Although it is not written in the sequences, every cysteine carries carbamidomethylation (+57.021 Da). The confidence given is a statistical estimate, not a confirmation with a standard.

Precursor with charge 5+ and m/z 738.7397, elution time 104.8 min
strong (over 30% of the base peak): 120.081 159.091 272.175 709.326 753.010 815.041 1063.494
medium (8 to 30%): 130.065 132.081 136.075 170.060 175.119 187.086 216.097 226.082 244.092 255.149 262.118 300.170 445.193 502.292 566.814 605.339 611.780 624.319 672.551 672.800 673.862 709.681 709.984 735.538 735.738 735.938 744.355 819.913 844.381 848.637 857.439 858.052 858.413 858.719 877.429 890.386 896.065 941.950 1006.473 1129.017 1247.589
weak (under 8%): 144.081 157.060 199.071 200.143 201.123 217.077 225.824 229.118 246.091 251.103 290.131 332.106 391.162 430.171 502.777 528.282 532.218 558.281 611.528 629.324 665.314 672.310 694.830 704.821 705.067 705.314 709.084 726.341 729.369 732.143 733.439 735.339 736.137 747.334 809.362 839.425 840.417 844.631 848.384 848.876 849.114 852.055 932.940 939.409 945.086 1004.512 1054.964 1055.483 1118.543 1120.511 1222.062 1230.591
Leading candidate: WILDTDIFNEWMNEEDYEVDENRKPVSFR
Confidence: secure, 99%
PTMs: none; Calculated monoisotopic mass: 3688.6780 Da; Precursor error: -4.3 ppm; Share of listed intensity explained: 70%; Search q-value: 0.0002; Taxon: Homo sapiens; Precursor neutral mass: 3688.662 Da
Identified fragments:
* 120.081 = imm F
* 159.091 = imm W
* 753.010 = y18+++
* 272.175 = a2
* 709.326 = y17+++
* 815.041 = y19+++
* 1063.494 = y17++
* 857.439 = b7
* 744.355 = b6
* 136.075 = imm Y
* 300.170 = b2
* 819.913 = y13++
* 896.065 = y21+++
* 941.950 = y15++
* 244.092 = int NE
* 877.429 = y14++
* 605.339 = y5
* 624.319 = y10++
* 566.814 = y9++
* 673.862 = y11++
* 1129.017 = y18++
* 175.119 = y1
* 1006.473 = y16++
* 445.193 = int LDTD
* 858.052 = y20+++
* 262.118 = int FN
* 1247.589 = b10
* 216.097 = int NE-CO
* 735.738 = p-NH3^5 iso2
* 735.538 = p-NH3^5 iso1
* 226.082 = int NE-H2O
* 735.938 = p-NH3^5 iso3
* 502.292 = y8++
* 1004.512 = b8
* 229.118 = int LD
* 733.439 = y6
* 735.339 = p-NH3^5
* 391.162 = int FNE
* 246.091 = int MN
* 945.086 = y22+++
* 201.123 = int LD-CO
* 528.282 = b4
* 629.324 = b5
* 430.171 = int NEW
* 1222.062 = y19++
* 332.106 = int DTD
* 932.940 = y15-H2O++
* 1054.964 = y17-NH3++
* 726.341 = b6-H2O
* 729.369 = y12-H2O++
* 1118.543 = b9
* 839.425 = b7-H2O
* 1120.511 = y18-NH3++

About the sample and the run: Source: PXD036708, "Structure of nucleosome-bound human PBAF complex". The sample originates from Homo sapiens. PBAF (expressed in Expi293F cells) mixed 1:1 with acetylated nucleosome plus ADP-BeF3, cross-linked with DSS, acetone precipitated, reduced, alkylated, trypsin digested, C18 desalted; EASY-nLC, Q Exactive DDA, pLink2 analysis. Conditions of this sample: strain: Expi293F; material: purified recombinant PBAF complex bound to acetylated nucleosome; treatment: DSS cross-linking with ADP-BeF3. Digested with trypsin. Acquisition details: instrument Q Exactive, fragmentation HCD.